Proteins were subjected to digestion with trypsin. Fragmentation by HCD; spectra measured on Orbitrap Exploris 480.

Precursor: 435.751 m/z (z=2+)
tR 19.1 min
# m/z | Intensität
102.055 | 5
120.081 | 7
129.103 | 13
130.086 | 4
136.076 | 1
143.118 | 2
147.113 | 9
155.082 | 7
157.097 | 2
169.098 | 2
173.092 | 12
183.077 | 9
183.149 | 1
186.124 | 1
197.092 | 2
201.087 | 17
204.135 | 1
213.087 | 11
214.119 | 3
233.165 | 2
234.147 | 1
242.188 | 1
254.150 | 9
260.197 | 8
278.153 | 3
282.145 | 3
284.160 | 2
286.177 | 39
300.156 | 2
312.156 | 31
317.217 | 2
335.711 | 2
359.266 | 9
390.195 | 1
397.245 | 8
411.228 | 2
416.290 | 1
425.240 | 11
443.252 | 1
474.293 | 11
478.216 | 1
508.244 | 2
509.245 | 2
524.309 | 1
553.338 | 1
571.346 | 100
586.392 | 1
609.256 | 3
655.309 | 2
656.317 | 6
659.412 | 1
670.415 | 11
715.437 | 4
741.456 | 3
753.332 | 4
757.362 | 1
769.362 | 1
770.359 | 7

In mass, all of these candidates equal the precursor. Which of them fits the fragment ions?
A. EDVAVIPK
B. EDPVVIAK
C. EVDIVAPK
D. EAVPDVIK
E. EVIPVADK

D. Ion matches (b and y): 2 for A, 2 for B, 2 for C, 11 for D and 2 for E.

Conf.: near certain
Peak labels:
mz,ion
102.06,a1+
129.10,y1-H2O+
130.09,y1-NH3+
147.11,y1+
173.09,a2+
183.08,b2-H2O+
201.09,b2+
213.09,int(PD)
242.19,y2-H2O+
260.20,y2+
282.15,b3-H2O+
286.18,y5++
300.16,b3+
312.16,int(VPD)
335.71,y6++
359.27,y3+
411.23,int(VPDV)
425.24,int(PDVI)
474.29,y4+
553.34,y5-H2O+
571.35,y5+
670.42,y6+
741.46,y7+